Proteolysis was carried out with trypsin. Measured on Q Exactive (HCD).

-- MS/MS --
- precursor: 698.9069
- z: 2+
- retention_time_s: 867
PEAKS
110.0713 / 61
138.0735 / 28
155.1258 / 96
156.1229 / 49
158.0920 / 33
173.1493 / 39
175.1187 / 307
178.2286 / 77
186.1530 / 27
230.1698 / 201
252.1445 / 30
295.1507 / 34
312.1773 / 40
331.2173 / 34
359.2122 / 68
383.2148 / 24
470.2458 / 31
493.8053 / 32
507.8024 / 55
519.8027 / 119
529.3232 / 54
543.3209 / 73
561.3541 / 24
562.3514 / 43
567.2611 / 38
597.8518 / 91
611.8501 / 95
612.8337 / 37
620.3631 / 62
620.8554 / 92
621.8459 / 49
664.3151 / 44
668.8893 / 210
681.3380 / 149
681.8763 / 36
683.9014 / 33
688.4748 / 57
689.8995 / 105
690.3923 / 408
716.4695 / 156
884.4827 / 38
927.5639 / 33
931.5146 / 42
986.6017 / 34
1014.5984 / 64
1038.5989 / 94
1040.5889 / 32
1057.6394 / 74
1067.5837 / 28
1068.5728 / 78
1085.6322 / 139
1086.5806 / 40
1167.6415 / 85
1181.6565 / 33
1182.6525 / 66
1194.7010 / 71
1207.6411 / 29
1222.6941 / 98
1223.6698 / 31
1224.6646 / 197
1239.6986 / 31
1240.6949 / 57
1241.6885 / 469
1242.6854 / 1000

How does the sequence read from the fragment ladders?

Precursor at m/z 698.9069 and 2+, hence neutral mass 1395.799 Da.

y ions in order from the C-terminus, measured from water plus a proton (19.018):
y1 175.1187: +156.1009 = R
y2 312.1773: +137.0586 = H
y3 383.2148: +71.0375 = A
y4 470.2458: +87.0310 = S
y6 681.3380: +211.0922 = a gap that could be N + P
y7 1038.5989: +357.2609 = K(+229.16)
Last y -> MH+ (whole peptide): 358.21 = E with the terminal +229.16

b series, N-terminal end first, starting from the mass of a proton (1.007):
b1 359.2122: +358.2049 = E with the terminal +229.16
b2 716.4695: +357.2573 = K(+229.16)
b4 927.5639: +211.0944 = a gap that could be N + P
b5 1014.5984: +87.0345 = S
b6 1085.6322: +71.0338 = A
b7 1222.6941: +137.0619 = H
(MH+ - H2O) less the final b ion: 156.10 = R

Together the steps give (+229.16)-EK(+229.16)<gap 211.0944>SAHR, with each open stretch written as its mass.

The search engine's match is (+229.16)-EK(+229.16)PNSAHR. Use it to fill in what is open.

The gap of 211.0944 is PN, calculated 211.096.
Total: 1395.799 Da calculated, 1395.799 Da from the precursor.

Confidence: 99%
Identified fragments:
y1 175.1187
y2 312.1773
y3 383.2148
y4 470.2458
y6 681.3380
y7 1038.5989
y7^2 519.8027
b1 359.2122
b2 716.4695
b4 927.5639
b5 1014.5984
b5^2 507.8024
b6 1085.6322
b6^2 543.3209
b7 1222.6941
b7^2 611.8501
y1-NH3 158.0920
y2-NH3 295.1507
y5-NH3 567.2611
y6-NH3 664.3151
a1 331.2173
a2 688.4748
a5 986.6017
a6 1057.6394
a7 1194.7010
prec-H2O^2 689.8995
prec-NH3^2 690.3923
immonium H 110.0713
whole tag 230.1698